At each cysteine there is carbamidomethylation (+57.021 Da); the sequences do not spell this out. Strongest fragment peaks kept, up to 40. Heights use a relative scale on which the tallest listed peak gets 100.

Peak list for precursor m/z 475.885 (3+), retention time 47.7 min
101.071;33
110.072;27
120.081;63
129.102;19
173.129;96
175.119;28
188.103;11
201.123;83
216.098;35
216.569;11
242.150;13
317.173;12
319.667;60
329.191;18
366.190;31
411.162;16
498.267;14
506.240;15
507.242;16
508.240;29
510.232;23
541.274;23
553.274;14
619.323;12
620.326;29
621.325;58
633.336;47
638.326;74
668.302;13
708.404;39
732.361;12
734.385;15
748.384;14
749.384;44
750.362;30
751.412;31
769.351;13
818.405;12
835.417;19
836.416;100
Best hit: HSDAVFTDNYTR
Estimated probability: 0.99
Not ruled out: nothing close
Chemical formula: C61H88N18O22; Intensity explained: 16%; Cleavages seen: 6 of 11; From protein: VIP peptides (Vip, P32648); Residues: 125-136; Organism: Mus musculus
Fragment assignments: 175.119: y1, 553.274: y4, 668.302: y5, 769.351: y6, 411.162: b4, 510.232: b5, 110.072: imm. H, 120.081: imm. F
Looks chimeric with: TVLPPDGPR [z=2] - 201.123: b2, 329.191: y3, 541.274: y5, 638.326: y6, 751.412: y7

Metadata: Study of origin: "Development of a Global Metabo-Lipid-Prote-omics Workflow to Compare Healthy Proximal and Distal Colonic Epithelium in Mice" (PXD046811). The sample was taken from Mus musculus. The sample: genotype: wild type; health: healthy. The enzyme used for digestion was trypsin. Which instrument and fragmentation? Q Exactive HF-X and HCD.